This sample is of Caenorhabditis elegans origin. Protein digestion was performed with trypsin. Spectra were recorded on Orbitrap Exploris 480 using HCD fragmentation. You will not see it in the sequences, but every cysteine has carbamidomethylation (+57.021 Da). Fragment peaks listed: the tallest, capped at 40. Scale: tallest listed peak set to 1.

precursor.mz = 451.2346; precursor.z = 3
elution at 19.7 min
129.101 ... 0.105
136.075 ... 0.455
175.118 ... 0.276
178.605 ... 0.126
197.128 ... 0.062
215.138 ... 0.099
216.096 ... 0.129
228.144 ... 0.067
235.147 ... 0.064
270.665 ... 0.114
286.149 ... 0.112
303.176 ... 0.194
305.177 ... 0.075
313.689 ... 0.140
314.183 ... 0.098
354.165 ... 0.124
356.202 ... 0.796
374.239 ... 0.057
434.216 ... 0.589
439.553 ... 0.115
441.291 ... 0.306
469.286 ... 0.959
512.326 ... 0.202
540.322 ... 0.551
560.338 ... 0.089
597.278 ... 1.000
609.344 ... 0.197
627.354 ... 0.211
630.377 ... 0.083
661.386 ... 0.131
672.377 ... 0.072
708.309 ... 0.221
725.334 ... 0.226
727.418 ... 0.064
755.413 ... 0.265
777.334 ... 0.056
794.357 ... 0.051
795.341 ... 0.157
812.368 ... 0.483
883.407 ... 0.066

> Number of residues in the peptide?
11 residues.

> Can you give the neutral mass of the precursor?
Result 1350.682 Da; calc: (m/z − 1.00728) × 3.

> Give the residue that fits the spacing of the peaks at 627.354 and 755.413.
The gap is 128.059, which matches glutamine (Q), residue mass 128.059.

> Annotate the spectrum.
175.118 (y1 +R) | 303.176 (y2 +Q) | 434.216 (y3 +M) | 597.278 (y4 +Y) | 725.334 (y5 +Q) | 812.368 (y6 +S) | 883.407 (y7 +A) | 228.144 (b2 +RA) | 356.202 (b3 +Q) | 178.605 (b3²⁺) | 469.286 (b4 +L) | 235.147 (b4²⁺) | 540.322 (b5 +A) | 270.665 (b5²⁺) | 627.354 (b6 +S) | 314.183 (b6²⁺) | 755.413 (b7 +Q) | 286.149 (y2-NH3) | 708.309 (y5-NH3) | 794.357 (y6-H2O) | 795.341 (y6-NH3) | 609.344 (b6-H2O) | 305.177 (b6-H2O²⁺) | 441.291 (a4) | 512.326 (a5) | 727.418 (a7) | 216.096 (int SQ) | 136.075 (imm(Y))

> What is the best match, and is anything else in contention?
{"RAQLASQYMQR": 0.99}